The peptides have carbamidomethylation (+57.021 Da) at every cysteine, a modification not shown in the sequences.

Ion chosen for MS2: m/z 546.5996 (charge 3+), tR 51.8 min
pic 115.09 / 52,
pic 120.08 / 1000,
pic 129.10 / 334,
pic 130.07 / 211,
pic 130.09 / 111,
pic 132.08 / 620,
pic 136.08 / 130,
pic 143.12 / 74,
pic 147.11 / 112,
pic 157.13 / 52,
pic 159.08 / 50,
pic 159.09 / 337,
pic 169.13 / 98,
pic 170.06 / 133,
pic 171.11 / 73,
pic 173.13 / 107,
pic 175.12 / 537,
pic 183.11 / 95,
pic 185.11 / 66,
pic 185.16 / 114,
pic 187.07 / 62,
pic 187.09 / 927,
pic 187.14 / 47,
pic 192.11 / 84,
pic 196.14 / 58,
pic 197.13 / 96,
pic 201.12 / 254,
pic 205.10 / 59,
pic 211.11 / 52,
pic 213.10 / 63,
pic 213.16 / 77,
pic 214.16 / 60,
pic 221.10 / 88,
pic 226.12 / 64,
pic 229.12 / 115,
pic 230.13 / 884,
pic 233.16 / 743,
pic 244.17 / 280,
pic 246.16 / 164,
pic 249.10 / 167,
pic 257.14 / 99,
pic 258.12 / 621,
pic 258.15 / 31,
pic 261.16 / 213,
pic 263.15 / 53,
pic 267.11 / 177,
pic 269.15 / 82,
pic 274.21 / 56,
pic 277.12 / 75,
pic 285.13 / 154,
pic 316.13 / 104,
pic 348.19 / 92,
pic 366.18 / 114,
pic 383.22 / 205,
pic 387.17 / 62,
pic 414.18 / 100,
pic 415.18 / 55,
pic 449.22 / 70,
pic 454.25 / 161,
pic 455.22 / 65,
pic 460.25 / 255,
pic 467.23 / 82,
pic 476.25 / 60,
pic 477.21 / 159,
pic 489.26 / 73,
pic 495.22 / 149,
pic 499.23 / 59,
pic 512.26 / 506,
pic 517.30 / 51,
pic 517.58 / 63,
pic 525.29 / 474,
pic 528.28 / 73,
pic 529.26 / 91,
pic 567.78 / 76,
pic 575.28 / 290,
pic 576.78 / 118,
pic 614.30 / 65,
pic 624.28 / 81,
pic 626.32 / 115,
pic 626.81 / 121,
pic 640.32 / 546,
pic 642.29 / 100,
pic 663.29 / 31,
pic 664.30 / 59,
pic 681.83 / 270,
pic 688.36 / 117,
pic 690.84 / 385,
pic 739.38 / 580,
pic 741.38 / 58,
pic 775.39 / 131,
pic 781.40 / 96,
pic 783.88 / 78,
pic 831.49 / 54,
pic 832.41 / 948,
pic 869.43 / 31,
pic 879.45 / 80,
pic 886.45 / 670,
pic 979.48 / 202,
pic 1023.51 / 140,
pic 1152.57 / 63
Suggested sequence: AWEVEHFVDAAHAR - 99%
Chemical formula: C74H104N22O21 | Calculated mass: 1636.7746 Da | Backbone bonds with an ion: 13 of 13 | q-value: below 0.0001 | Source protein: Oxidoreductase, short-chain dehydrogenase/reductase family (MXAN_1520, Q1DC51) | Location: 68-81 | Species: Myxococcus xanthus | Measured neutral mass: 1636.777 Da | Residues whose order the peaks leave open: none
What each peak is:
mz,ion
120.08,immonium F
159.08,int. DA-CO
159.09,immonium W
175.12,y1
187.07,int. DA
192.11,y3 2+
201.12,int. EV-CO
211.11,int. EV-H2O
229.12,int. EV
230.13,a2
246.16,y2
249.10,int. EH-H2O
257.14,int. HF-CO
258.12,b2
263.15,y5 2+
267.11,int. EH
285.13,int. HF
316.13,int. WE
366.18,int. VEH
383.22,y3
387.17,b3
414.18,int. EHF
454.25,y4
495.22,int. EVEH
499.23,int. HFVD
512.26,y9 2+
525.29,y5
567.78,y10-H2O 2+
576.78,y10 2+
626.32,y11 2+
626.81,y11 2+ iso1
640.32,y6
681.83,y12-H2O 2+
690.84,y12 2+
739.38,y7
783.88,y13 2+
869.43,y8-NH3
886.45,y8
1023.51,y9
Probably mixed in: LFGSIDAVDR [z=2] - b2 261.16, y4 460.25, y5 575.28, y6 688.36, y7 775.39, y9 979.48

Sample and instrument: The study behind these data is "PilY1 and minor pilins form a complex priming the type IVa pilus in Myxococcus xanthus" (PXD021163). The sample analysed here came from Myxococcus xanthus DK 1622. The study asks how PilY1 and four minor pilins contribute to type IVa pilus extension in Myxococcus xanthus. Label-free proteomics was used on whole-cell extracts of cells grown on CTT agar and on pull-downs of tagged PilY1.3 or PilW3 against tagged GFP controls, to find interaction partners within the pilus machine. The sample: strain: DK1622 derivative. Peptides were generated by digestion with trypsin. Spectrometer: Q Exactive.